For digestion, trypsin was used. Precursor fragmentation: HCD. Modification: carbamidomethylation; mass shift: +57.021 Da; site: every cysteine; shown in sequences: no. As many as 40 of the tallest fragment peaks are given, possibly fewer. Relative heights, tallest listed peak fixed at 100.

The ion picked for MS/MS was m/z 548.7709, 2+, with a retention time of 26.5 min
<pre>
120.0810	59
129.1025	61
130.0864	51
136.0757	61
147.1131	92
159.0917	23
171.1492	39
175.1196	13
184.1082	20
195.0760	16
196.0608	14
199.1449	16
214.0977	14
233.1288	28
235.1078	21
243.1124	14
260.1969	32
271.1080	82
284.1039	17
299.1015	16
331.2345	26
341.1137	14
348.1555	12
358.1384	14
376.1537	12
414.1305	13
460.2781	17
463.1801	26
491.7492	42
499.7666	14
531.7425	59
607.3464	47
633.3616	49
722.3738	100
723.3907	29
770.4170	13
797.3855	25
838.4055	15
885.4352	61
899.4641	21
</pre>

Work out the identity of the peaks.
147.1131 = y1, 260.1969 = y2, 331.2345 = y3, 460.2781 = y4, 607.3464 = y5, 722.3738 = y6, 885.4352 = y7, 491.7492 = y8^2+, 129.1025 = y1-H2O, 130.0864 = y1-NH3, 195.0760 = b2-NH3, 358.1384 = b3-NH3, 184.1082 = a2, 348.1555 = int. FEA, 376.1537 = int. PYD, 463.1801 = int. DFEA, 120.0810 = F immonium, 136.0757 = Y immonium

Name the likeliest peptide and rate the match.
NPYDFEAIK (prob. 99%)